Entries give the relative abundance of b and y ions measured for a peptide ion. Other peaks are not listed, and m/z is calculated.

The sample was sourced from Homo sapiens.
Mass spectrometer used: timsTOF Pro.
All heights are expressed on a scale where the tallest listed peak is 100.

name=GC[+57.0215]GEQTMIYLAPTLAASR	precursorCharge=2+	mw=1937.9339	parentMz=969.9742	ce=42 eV
mz;Abundance;Annotation
715.41;100;y7
1306.72;58;y12
899.53;54;y9
404.12;53;b4
1062.59;48;y10
786.45;39;y8
$$$$

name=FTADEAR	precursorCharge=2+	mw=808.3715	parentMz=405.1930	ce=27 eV
mz;Abundance;Annotation
561.26;100;y5
662.31;59;y6
246.16;58;y2
375.20;36;y3
490.23;23;y4
$$$$

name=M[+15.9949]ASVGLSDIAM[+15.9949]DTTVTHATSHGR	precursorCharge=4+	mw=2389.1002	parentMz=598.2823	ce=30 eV
mz;Abundance;Annotation
628.32;100;y6
641.81;94;y12++
557.28;88;y5
433.71;75;y8++
575.29;75;b6
765.38;68;y7
462.20;55;b5
750.85;49;y14++
890.43;49;b9
965.49;43;y9
866.42;38;y8
777.34;33;b8
$$$$

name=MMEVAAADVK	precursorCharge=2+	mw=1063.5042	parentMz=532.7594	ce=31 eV
mz;Abundance;Annotation
574.32;100;y6
673.39;92;y7
802.43;77;y8
503.28;51;y5
392.13;39;b3
246.18;37;y2
933.47;29;y9
263.09;27;b2
491.20;27;b4
361.21;24;y3
432.25;12;y4
$$$$

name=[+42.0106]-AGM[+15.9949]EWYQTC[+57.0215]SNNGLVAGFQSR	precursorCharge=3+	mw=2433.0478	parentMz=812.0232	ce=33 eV
mz;Abundance;Annotation
665.34;100;y6
764.40;90;y7
262.15;55;y2
594.30;54;y5
390.21;48;y3
467.76;39;y9++
382.71;38;y7++
439.25;37;y8++
537.28;36;y4
877.49;34;y8
633.23;30;b5
934.51;9;y9
$$$$

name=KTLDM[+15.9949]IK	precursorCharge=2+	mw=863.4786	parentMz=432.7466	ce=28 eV
mz;Abundance;Annotation
407.23;100;y3
458.26;68;b4
736.39;51;y6
635.34;49;y5
260.20;48;y2
522.26;40;y4
605.30;25;b5
$$$$

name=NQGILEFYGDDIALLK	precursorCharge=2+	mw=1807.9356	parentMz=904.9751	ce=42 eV
mz;Abundance;Annotation
1252.55;100;b11
1283.65;89;y11
444.32;82;y4
844.48;72;y8
1007.54;63;y9
1396.74;46;y12
1154.61;35;y10
413.21;27;b4
802.41;21;b7
$$$$

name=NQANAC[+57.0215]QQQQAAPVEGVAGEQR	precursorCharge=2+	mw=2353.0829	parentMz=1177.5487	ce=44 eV
mz;Abundance;Annotation
1112.57;100;y11
560.28;98;y5
1041.53;97;y10
1439.72;93;y14
489.24;87;y4
659.26;83;b6
499.23;82;b5
845.41;82;y8
1183.61;79;y12
1242.53;78;b11
787.32;71;b7
1567.78;59;y15
1311.67;55;y13
1313.57;26;b12
$$$$

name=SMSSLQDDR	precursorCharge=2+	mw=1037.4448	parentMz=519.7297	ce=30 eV
mz;Abundance;Annotation
506.23;100;b5
219.08;62;b2
533.23;59;y4
646.32;49;y5
733.35;47;y6
820.38;35;y7
$$$$

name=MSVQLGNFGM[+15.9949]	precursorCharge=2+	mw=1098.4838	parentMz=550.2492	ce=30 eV
mz;Abundance;Annotation
223.07;100;y2
484.19;84;y4
616.31;59;b6
370.14;52;y3
559.29;37;b5
$$$$

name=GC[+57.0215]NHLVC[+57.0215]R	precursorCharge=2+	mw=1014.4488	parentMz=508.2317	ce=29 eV
mz;Abundance;Annotation
469.16;100;b4
434.22;88;y3
547.30;84;y4
798.40;67;y6
684.36;62;y5
335.15;59;y2
681.31;52;b6
841.34;37;b7
$$$$

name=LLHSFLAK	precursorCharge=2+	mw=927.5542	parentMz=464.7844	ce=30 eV
mz;Abundance;Annotation
702.39;100;y6
598.33;90;b5
478.30;81;y4
331.23;70;y3
782.46;67;b7
565.33;66;y5
218.15;53;y2
364.23;48;b3
711.42;42;b6
$$$$

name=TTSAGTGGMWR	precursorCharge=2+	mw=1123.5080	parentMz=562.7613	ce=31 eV
mz;Abundance;Annotation
764.35;100;y7
606.28;76;y5
922.42;67;y9
835.39;43;y8
707.33;37;y6
549.26;34;y4
361.17;30;b4
361.20;21;y2
203.10;17;b2
492.24;15;y3
1023.47;12;y10
418.19;10;b5
$$$$

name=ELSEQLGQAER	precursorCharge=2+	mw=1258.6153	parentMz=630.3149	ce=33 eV
mz;Abundance;Annotation
560.28;100;y5
673.36;100;y6
801.42;49;y7
930.46;34;y8
1017.50;29;y9
375.20;26;y3
587.27;21;b5
503.26;16;y4
459.21;15;b4
700.35;15;b6
330.17;14;b3
243.13;11;b2
$$$$